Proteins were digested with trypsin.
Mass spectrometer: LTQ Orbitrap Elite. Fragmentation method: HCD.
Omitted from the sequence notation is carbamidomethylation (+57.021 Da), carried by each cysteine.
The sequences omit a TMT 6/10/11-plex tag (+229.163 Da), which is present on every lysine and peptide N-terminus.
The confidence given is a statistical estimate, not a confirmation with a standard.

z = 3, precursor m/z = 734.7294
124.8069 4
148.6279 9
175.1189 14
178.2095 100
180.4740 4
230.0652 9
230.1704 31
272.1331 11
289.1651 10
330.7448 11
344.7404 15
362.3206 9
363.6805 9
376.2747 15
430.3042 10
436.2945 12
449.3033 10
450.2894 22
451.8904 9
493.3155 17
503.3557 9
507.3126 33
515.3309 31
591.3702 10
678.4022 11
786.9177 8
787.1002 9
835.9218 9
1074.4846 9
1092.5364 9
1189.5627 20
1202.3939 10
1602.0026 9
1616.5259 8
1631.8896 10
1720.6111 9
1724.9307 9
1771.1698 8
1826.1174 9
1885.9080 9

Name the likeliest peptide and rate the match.
KTPNNPSCNTDLINR
Assignment confidence: confident

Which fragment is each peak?
175.12,y(1)
289.17,y(2)
515.33,y(4)
1189.56,y(10)
344.74,b(2)(2+)
450.29,b(4)(2+)
507.31,b(5)(2+)
786.92,b(10)(2+)
272.13,y(2)-NH3
835.92,b(11)-NH3(2+)
230.17,whole tag